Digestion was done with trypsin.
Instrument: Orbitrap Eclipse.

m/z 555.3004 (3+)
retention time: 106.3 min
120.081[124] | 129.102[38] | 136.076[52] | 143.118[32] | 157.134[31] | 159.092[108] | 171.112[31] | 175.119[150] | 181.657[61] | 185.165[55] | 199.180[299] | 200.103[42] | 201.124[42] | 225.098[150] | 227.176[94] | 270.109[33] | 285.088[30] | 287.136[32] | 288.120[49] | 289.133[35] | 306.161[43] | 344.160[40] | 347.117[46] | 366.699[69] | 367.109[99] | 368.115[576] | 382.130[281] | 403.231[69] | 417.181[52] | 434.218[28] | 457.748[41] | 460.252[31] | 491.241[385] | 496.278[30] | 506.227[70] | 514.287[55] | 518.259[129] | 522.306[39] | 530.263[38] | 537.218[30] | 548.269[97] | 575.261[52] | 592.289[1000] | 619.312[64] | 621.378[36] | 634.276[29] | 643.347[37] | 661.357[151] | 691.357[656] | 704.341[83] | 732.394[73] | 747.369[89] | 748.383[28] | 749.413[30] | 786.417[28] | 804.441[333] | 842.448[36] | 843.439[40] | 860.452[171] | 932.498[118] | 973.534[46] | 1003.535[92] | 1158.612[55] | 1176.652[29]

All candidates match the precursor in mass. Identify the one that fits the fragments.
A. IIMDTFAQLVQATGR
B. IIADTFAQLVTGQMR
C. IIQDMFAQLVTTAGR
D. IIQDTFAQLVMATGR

B

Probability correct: 99%
Identified fragments: 120.08 -> imm F; 175.12 -> y1; 199.18 -> a2; 200.10 -> int AQ; 201.12 -> int VT; 227.18 -> b2; 270.11 -> int ADT-H2O; 287.14 -> int TGQ; 288.12 -> int ADT; 289.13 -> y2-NH3; 306.16 -> y2; 434.22 -> y3; 457.75 -> y8-H2O 2+; 460.25 -> int FAQL; 491.24 -> y4; 496.28 -> b5-H2O; 514.29 -> b5; 575.26 -> y5-NH3; 592.29 -> y5; 643.35 -> b6-H2O; 661.36 -> b6; 691.36 -> y6; 732.39 -> b7; 804.44 -> y7; 842.45 -> b8-H2O; 860.45 -> b8; 932.50 -> y8; 973.53 -> b9; 1003.54 -> y9